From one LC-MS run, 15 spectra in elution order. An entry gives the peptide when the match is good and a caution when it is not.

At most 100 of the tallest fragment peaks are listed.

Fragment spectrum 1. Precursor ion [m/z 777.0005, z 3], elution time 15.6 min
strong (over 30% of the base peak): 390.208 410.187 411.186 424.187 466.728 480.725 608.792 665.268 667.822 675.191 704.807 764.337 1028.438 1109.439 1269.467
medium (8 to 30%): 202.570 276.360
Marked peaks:
m/z 390.208: y3 +QSR
m/z 665.268: y5 +C(+57.02)D
m/z 764.337: y6 +V
m/z 1109.439: y9 +GQC(+57.02)
m/z 1269.467: y10 +C(+57.02)
m/z 411.186: b3 +LC(+57.02)H
m/z 424.187: b7^2
m/z 480.725: b8^2 +L
Likeliest peptide: LC(+57.02)HQNGHLVC(+57.02)GQC(+57.02)VC(+57.02)DQSR at M+1
P(correct): 90%

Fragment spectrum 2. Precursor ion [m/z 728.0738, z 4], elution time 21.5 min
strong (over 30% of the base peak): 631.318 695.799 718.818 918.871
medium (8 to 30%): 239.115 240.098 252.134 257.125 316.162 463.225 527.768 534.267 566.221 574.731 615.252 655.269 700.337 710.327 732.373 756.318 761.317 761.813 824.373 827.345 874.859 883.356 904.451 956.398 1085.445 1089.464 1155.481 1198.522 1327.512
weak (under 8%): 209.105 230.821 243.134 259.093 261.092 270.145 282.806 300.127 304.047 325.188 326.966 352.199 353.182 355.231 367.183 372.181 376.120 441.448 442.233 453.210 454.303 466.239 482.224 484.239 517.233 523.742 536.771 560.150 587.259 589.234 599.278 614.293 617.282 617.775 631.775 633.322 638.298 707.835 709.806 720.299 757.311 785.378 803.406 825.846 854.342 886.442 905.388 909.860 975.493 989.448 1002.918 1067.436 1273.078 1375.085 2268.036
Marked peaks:
m/z 463.225: y4
m/z 534.267: y5 +A
m/z 631.318: y6 +P
m/z 316.162: y6^2
m/z 732.373: y7 +T
m/z 803.406: y8 +A
m/z 904.451: y9 +T
m/z 975.493: y10 +A
m/z 536.771: y11^2 +P
m/z 824.373: y16^2
m/z 574.731: b9^2
m/z 695.799: b11^2 +IE
m/z 761.317: b12^2 +M
m/z 825.846: b13^2 +E
m/z 883.356: b14^2 +D
m/z 589.234: b14^3
m/z 918.871: b15^2 +A
m/z 1002.918: b17^2 +PA
m/z 517.233: y5-NH3
m/z 614.293: y6-NH3
m/z 785.378: y8-H2O
m/z 886.442: y9-H2O
m/z 527.768: y11-H2O^2
m/z 566.221: b9-NH3^2
m/z 909.860: b15-H2O^2
m/z 243.134: internal IE
m/z 252.134: internal PAT-H2O
m/z 259.093: internal EE
m/z 261.092: internal EM
m/z 270.145: internal PAT
m/z 376.120: internal MED
m/z 442.233: internal PATAT
m/z 761.813: b12^2 isotope
Likeliest peptide: KEEEHHENDIEMEDAPATATPASSNR at M+1
P(correct): 99%

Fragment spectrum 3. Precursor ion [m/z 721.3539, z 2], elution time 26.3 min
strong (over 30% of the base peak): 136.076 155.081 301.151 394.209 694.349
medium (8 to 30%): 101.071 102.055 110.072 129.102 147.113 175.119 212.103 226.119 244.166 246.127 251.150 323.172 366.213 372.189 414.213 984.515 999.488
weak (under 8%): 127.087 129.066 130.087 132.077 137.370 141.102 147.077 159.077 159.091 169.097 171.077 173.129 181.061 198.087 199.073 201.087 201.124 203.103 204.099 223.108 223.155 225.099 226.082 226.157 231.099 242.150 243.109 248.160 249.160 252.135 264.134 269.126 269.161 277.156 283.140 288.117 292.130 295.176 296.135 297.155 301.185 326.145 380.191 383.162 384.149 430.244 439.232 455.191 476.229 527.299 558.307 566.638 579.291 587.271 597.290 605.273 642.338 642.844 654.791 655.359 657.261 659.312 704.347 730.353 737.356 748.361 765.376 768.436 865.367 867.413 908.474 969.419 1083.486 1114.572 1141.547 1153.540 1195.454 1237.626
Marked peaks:
m/z 147.077: y2 +GA
m/z 204.099: y3 +G
m/z 301.151: y4 +P
m/z 372.189: y5 +A
m/z 597.290: y8 +PGA
m/z 694.349: y9 +P
m/z 765.376: y10 +A
m/z 277.156: b2 +LY
m/z 748.361: b8
m/z 999.488: b11 +PPG
m/z 1141.547: b13 +AA
m/z 129.066: y2-H2O
m/z 283.140: y4-H2O
m/z 659.312: b7-H2O
m/z 730.353: b8-H2O
m/z 249.160: a2
m/z 212.103: internal PGG
m/z 226.119: internal GAP
m/z 252.135: internal PPG
m/z 297.155: internal PGAA
m/z 323.172: internal GAPP
m/z 394.209: internal PPGAA
m/z 101.071: immonium Q
m/z 136.076: immonium Y
Likeliest peptide: LYQSAGGAPPGAAPGGA
P(correct): 90%

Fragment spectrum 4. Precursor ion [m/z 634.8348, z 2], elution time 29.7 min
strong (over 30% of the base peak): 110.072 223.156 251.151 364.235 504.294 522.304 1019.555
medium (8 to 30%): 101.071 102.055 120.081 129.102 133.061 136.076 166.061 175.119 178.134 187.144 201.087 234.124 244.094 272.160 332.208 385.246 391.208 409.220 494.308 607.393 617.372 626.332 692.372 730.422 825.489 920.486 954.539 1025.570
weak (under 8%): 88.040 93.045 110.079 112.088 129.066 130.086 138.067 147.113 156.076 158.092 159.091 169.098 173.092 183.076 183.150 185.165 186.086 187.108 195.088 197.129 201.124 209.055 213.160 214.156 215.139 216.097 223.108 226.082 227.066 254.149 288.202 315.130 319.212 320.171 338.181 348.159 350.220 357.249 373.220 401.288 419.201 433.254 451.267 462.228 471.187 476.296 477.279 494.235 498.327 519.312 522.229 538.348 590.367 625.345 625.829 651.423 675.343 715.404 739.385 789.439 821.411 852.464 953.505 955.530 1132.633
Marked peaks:
m/z 175.119: y1 +R
m/z 288.202: y2 +I
m/z 401.288: y3 +L
m/z 538.348: y4 +H
m/z 651.423: y5 +L
m/z 825.489: y7 +SS
m/z 954.539: y8 +E
m/z 1025.570: y9 +A
m/z 244.094: b2 +DQ
m/z 315.130: b3 +A
m/z 158.092: y1-NH3
m/z 226.082: b2-H2O
m/z 227.066: b2-NH3
m/z 88.040: a1
m/z 216.097: a2
m/z 625.829: parent-H2O^2
m/z 320.171: internal SLH-H2O
m/z 338.181: internal SLH
m/z 364.235: internal LHL
m/z 451.267: internal SLHL
m/z 101.071: immonium Q
m/z 102.055: immonium E
m/z 110.072: immonium H
m/z 112.088: immonium R-NH3
Likeliest peptide: DQAESSLHLIR
P(correct): 90%

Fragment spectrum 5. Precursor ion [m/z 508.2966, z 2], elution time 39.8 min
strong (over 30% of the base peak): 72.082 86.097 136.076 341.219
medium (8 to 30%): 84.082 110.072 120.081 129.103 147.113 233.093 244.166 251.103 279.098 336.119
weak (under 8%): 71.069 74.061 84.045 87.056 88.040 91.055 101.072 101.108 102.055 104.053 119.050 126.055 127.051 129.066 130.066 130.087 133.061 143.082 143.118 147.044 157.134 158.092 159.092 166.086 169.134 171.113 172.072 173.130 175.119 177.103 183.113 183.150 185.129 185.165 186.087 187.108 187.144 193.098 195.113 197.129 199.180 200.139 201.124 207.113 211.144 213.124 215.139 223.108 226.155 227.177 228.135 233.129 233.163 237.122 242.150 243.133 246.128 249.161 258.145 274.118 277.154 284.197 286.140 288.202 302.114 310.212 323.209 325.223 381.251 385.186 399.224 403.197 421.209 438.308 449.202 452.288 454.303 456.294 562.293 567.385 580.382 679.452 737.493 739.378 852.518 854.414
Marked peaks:
m/z 147.113: y1 +K
m/z 244.166: y2 +P
m/z 341.219: y3 +P
m/z 454.303: y4 +L
m/z 567.385: y5 +I
m/z 284.197: y5^2
m/z 737.493: y7 +GI
m/z 852.518: y8 +D
m/z 279.098: b2 +YD
m/z 336.119: b3 +G
m/z 449.202: b4 +I
m/z 562.293: b5 +I
m/z 129.103: y1-H2O
m/z 130.087: y1-NH3
m/z 226.155: y2-H2O
m/z 323.209: y3-H2O
m/z 251.103: a2
m/z 421.209: a4
m/z 143.118: internal GI-CO
m/z 171.113: internal GI
m/z 183.150: internal LP-CO
m/z 195.113: internal PP
m/z 199.180: internal II-CO
m/z 211.144: internal LP
m/z 227.177: internal II
m/z 286.140: internal DGI
m/z 399.224: internal DGII
m/z 84.082: immonium K-NH3
m/z 86.097: immonium L/I
m/z 88.040: immonium D
m/z 101.108: immonium K
m/z 136.076: immonium Y
Likeliest peptide: YDGIILPPK
P(correct): 99%

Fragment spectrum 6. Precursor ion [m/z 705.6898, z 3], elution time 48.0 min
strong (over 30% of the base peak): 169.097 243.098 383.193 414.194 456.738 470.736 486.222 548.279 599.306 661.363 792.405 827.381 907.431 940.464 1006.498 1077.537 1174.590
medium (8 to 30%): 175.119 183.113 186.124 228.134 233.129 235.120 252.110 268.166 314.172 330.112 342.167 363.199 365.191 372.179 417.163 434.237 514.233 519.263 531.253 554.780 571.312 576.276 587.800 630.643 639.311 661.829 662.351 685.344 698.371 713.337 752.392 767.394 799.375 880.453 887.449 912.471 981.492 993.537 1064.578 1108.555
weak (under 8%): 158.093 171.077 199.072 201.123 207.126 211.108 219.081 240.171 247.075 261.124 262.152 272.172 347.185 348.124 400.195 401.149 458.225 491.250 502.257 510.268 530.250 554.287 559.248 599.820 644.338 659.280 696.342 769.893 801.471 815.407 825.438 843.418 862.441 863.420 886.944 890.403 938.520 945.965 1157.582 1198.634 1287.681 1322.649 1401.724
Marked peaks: no ion series assigned
Likeliest peptide: not identified

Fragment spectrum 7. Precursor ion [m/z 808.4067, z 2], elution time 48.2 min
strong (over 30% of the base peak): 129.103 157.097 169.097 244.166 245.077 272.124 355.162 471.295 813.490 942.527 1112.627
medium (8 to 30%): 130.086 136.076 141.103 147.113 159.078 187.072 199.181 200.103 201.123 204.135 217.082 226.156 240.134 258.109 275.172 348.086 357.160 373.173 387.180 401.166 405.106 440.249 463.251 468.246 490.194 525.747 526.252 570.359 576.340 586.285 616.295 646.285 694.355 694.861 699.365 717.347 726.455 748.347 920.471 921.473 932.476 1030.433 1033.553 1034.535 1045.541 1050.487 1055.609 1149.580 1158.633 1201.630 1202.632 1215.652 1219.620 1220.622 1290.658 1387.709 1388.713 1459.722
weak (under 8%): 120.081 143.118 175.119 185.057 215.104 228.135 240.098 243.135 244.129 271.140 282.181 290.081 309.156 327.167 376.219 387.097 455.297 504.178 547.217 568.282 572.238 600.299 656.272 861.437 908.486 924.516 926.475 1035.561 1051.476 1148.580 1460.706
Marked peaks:
m/z 147.113: y1 +K
m/z 244.166: y2 +P
m/z 471.295: y5 +GGI
m/z 570.359: y6 +V
m/z 726.455: y8 +GV
m/z 813.490: y9 +S
m/z 942.527: y10 +E
m/z 1055.609: y11 +I
m/z 1112.627: y12 +G
m/z 1215.652: y13 +C
m/z 1459.722: y15 +DE
m/z 157.097: b2 +GV
m/z 272.124: b3 +D
m/z 401.166: b4 +E
m/z 504.178: b5 +C
m/z 130.086: y1-NH3
m/z 226.156: y2-H2O
m/z 924.516: y10-H2O
m/z 463.251: y10-NH3^2
m/z 656.272: b7-H2O
m/z 129.103: a2
m/z 244.129: a3
m/z 373.173: a4
m/z 228.135: internal GGI
m/z 290.081: internal ECG
m/z 348.086: internal DEC
m/z 405.106: internal DECG
Likeliest peptide: GVDECGIESGVVGGIPK
P(correct): 99%

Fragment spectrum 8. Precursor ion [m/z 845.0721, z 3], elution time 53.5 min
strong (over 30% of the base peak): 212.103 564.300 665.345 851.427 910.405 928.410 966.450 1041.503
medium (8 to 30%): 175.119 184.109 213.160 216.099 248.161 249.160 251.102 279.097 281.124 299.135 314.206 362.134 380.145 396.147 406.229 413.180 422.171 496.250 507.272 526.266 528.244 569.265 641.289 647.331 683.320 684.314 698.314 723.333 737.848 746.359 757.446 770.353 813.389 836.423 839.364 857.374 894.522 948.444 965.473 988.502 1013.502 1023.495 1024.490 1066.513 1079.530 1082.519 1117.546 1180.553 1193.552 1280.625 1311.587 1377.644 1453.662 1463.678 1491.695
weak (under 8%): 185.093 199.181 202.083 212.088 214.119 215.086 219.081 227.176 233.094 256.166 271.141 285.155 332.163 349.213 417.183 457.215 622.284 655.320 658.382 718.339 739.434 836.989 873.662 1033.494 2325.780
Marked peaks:
m/z 248.161: y2 +TK
m/z 349.213: y3 +T
m/z 406.229: y4 +G
m/z 507.272: y5 +T
m/z 564.300: y6 +G
m/z 665.345: y7 +T
m/z 851.427: y8 +W
m/z 966.450: y9 +D
m/z 1079.530: y10 +I
m/z 1280.625: y12 +SN
m/z 1491.695: y14 +PN
m/z 746.359: y14^2
m/z 683.320: b6
m/z 770.353: b7 +S
m/z 857.374: b8 +S
m/z 928.410: b9 +A
m/z 1041.503: b10 +I
m/z 1453.662: b14
m/z 1193.552: b23^2
m/z 647.331: y7-H2O
m/z 948.444: y9-H2O
m/z 1377.644: y13-NH3
m/z 737.848: y14-NH3^2
m/z 528.244: b5-H2O
m/z 839.364: b8-H2O
m/z 910.405: b9-H2O
m/z 1023.495: b10-H2O
m/z 718.339: b14-H2O^2
m/z 185.093: a2
m/z 332.163: a3
m/z 655.320: a6
m/z 1013.502: a10
m/z 184.109: internal PN-CO
m/z 202.083: internal NS
m/z 212.103: internal PN
m/z 216.099: internal GTG
m/z 281.124: internal PNS-H2O
m/z 299.135: internal PNS
m/z 413.180: internal PNSN
m/z 526.266: internal PNSNI
m/z 641.289: internal PNSNID
m/z 1024.490: b10-H2O isotope
Likeliest peptide: DPFSVHSSAIPNSNIDWTGTGTTK at M+1
P(correct): 99%

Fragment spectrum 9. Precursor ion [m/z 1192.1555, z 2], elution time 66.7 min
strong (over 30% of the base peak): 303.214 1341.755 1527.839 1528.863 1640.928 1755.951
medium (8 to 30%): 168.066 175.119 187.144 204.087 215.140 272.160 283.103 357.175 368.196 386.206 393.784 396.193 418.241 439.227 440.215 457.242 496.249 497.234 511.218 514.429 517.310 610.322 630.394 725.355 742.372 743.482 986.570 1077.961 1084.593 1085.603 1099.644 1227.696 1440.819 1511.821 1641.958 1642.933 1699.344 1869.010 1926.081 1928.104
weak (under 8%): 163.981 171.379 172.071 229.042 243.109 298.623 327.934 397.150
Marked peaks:
m/z 175.119: y1 +R
m/z 303.214: y2 +K
m/z 418.241: y3 +D
m/z 517.310: y4 +V
m/z 630.394: y5 +I
m/z 743.482: y6 +I
m/z 986.570: y8 +NE
m/z 1099.644: y9 +L
m/z 1227.696: y10 +Q
m/z 1341.755: y11 +N
m/z 1440.819: y12 +V
m/z 1527.839: y13 +S
m/z 1640.928: y14 +I
m/z 1755.951: y15 +D
m/z 1869.010: y16 +L
m/z 1926.081: y17 +G
m/z 1084.593: y20^2 +GNA
m/z 215.140: b2 +TI
m/z 272.160: b3 +G
m/z 386.206: b4 +N
m/z 457.242: b5 +A
m/z 742.372: b8 +GLD
m/z 368.196: b4-H2O
m/z 439.227: b5-H2O
m/z 440.215: b5-NH3
m/z 496.249: b6-H2O
m/z 497.234: b6-NH3
m/z 610.322: b7-NH3
m/z 725.355: b8-NH3
m/z 187.144: a2
m/z 172.071: internal GN
m/z 243.109: internal NQ
m/z 357.175: internal LNE
Likeliest peptide: TIGNAGLDISVNQLNEIIVDKR at M+1
P(correct): 99%

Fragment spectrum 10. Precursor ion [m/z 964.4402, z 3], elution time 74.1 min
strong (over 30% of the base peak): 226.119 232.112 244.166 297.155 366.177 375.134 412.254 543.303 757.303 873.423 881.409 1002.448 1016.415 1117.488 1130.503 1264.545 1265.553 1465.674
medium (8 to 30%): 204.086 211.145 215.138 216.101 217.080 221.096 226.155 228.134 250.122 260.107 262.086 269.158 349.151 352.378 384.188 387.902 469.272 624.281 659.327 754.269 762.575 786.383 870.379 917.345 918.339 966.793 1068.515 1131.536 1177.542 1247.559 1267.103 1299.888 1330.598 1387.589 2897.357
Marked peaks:
m/z 244.166: y2 +PK
m/z 412.254: y4 +PA
m/z 543.303: y5 +M
m/z 786.383: y7 +QD
m/z 873.423: y8 +S
m/z 1002.448: y9 +E
m/z 1117.488: y10 +D
m/z 1264.545: y11 +F
m/z 1068.515: y20^2
m/z 260.107: b2 +C(+57.02)V
m/z 375.134: b3 +D
m/z 754.269: b6 +YTD
m/z 917.345: b7 +Y
m/z 1016.415: b8 +V
m/z 226.155: y2-H2O
m/z 232.112: a2
m/z 211.145: internal LP
m/z 217.080: internal TD
m/z 226.119: internal PAG
m/z 297.155: internal PAGA
m/z 384.188: internal PAGAS
m/z 1265.553: y11 isotope
Likeliest peptide: C(+57.02)VDYTDYVLPAGASIFDESQDMPAPK at M+2
P(correct): 99%

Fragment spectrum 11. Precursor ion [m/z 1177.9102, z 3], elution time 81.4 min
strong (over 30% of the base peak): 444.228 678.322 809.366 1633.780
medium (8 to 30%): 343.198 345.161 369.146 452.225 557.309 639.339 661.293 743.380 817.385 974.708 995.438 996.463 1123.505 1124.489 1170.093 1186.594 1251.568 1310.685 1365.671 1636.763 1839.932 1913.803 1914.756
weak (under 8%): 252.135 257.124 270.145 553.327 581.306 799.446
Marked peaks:
m/z 452.225: y3 +NYR
m/z 678.322: y5 +PE
m/z 809.366: y6 +M
m/z 995.438: y7 +W
m/z 1123.505: y8 +Q
m/z 1251.568: y9 +Q
m/z 1633.780: y13
m/z 817.385: y13^2
m/z 444.228: b4
m/z 557.309: b5 +I
m/z 799.446: b7 +LE
m/z 661.293: y5-NH3
m/z 252.135: internal PTA-H2O
m/z 257.124: internal QQ
m/z 270.145: internal PTA
m/z 345.161: internal IC(+57.02)A
Likeliest peptide: VIC(+57.02)AILENNQTEEGINVPTAIQQWMPENYR at M+1
P(correct): 80%

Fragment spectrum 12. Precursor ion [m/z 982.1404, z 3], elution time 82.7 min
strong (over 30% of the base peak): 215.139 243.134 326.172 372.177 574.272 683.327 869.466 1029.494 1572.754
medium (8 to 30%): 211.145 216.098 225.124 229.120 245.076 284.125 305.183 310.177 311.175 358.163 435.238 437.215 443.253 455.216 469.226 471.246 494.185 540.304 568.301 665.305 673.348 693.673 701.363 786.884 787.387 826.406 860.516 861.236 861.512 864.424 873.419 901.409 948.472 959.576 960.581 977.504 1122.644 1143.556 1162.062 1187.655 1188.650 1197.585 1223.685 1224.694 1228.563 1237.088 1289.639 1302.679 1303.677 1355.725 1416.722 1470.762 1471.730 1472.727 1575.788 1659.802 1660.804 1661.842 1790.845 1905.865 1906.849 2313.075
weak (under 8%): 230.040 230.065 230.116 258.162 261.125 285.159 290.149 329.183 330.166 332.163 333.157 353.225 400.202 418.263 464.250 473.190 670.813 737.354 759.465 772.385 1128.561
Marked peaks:
m/z 290.149: y2 +DR
m/z 437.215: y3 +F
m/z 574.272: y4 +H
m/z 673.348: y5 +V
m/z 869.466: y7 +PV
m/z 435.238: y7^2
m/z 1029.494: y8 +C(+57.02)
m/z 1289.639: y10 +FL
m/z 1572.754: y13 +PGE
m/z 786.884: y13^2
m/z 1659.802: y14 +S
m/z 1790.845: y15 +M
m/z 1905.865: y16 +D
m/z 1237.088: y21^2
m/z 243.134: b2 +LE
m/z 372.177: b3 +E
m/z 471.246: b4 +V
m/z 568.301: b5 +P
m/z 1228.563: y21-NH3^2
m/z 225.124: b2-H2O
m/z 215.139: a2
m/z 443.253: a4
m/z 540.304: a5
m/z 211.145: internal PI
m/z 229.120: internal EV
m/z 245.076: internal DE
m/z 284.125: internal PGE
m/z 326.172: internal EVP
m/z 358.163: internal EEV
m/z 455.216: internal EEVP
m/z 473.190: internal DELD
m/z 683.327: internal PIDELD
m/z 787.387: y13^2 isotope
m/z 1660.804: y14 isotope
Likeliest peptide: LEEVPIDELDMSPGEFLC(+57.02)PVVHFDR at M+1
P(correct): 99%

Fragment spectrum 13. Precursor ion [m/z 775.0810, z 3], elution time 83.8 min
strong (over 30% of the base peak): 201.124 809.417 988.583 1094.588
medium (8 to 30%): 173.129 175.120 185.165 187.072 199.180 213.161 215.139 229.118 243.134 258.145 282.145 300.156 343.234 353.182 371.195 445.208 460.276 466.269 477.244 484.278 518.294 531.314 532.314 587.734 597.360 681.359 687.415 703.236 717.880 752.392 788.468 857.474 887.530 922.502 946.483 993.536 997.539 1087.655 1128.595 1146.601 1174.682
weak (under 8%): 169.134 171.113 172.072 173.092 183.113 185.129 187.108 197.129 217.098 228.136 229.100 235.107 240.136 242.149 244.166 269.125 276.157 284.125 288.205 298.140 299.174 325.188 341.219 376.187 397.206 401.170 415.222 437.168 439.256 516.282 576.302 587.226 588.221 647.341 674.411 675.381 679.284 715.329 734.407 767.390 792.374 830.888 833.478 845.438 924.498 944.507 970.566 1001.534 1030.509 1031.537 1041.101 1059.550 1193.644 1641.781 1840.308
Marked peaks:
m/z 175.120: y1 +R
m/z 518.294: y4 +TLE
m/z 681.359: y5 +Y
m/z 752.392: y6 +A
m/z 809.417: y7 +G
m/z 922.502: y8 +L
m/z 993.536: y9 +A
m/z 1094.588: y10 +T
m/z 1193.644: y11 +V
m/z 187.072: b2 +EG
m/z 300.156: b3 +L
m/z 371.195: b4 +A
m/z 484.278: b5 +L
m/z 597.360: b6 +I
m/z 997.539: b10
m/z 717.880: y13-H2O^2
m/z 282.145: b3-H2O
m/z 353.182: b4-H2O
m/z 466.269: b5-H2O
m/z 242.149: internal GLA
m/z 341.219: internal LIN
Likeliest peptide: EGLALINGTQMVTALGAYTLER at M+2
P(correct): 98%

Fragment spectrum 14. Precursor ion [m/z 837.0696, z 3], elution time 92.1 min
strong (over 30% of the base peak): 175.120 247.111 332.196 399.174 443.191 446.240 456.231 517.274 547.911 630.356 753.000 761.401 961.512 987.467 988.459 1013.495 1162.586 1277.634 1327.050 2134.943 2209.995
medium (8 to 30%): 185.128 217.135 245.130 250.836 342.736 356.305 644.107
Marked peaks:
m/z 332.196: y3 +NAK
m/z 446.240: y4 +N
m/z 517.274: y5 +A
m/z 630.356: y6 +L
m/z 761.401: y7 +M
m/z 961.512: y9 +SL
m/z 1162.586: y12 +GGS
m/z 1277.634: y13 +D
m/z 443.191: b5
m/z 987.467: b11
m/z 185.128: internal AL
Likeliest peptide: GGDNVASMALALMDGGSSLMLANNAK at M+1
P(correct): 90%

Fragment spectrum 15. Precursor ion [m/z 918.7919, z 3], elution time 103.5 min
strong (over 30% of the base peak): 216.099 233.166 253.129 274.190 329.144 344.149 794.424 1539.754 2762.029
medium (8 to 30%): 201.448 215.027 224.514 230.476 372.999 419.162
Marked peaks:
m/z 274.190: y2 +VR
m/z 794.424: y6
m/z 1539.754: y13
m/z 233.166: a2
m/z 329.144: internal DNV
Likeliest peptide: LFPIVEEGLTDSGC(+57.02)LDNVMEFLVR at M+1
P(correct): 60%

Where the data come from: Protein digestion was performed with trypsin. The experiment used HCD for fragmentation.